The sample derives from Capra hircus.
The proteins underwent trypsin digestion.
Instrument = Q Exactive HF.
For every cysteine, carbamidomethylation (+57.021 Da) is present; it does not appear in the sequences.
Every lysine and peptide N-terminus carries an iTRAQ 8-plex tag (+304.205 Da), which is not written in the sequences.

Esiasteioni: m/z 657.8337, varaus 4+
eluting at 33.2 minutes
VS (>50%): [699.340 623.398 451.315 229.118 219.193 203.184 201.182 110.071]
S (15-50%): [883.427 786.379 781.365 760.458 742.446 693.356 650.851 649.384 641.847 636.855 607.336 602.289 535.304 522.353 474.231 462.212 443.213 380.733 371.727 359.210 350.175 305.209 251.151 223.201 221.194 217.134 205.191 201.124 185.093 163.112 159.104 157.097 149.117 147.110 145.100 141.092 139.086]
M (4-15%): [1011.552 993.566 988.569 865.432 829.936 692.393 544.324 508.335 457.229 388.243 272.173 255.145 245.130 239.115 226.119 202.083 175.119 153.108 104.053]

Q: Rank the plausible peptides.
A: TEMDKSPFNSPSPQDSPR (99%)

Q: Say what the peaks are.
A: 175.119 y1, 272.173 y2, 474.231 y4, 602.289 y5, 699.340 y6, 350.175 y6++, 786.379 y7, 883.427 y8, 535.304 b2, 781.365 b4, 607.336 b5++, 650.851 b6++, 829.936 b9++, 255.145 y2-NH3, 641.847 b6-H2O++, 104.053 M immonium

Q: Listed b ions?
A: b2, b4, b5, b6 and b9.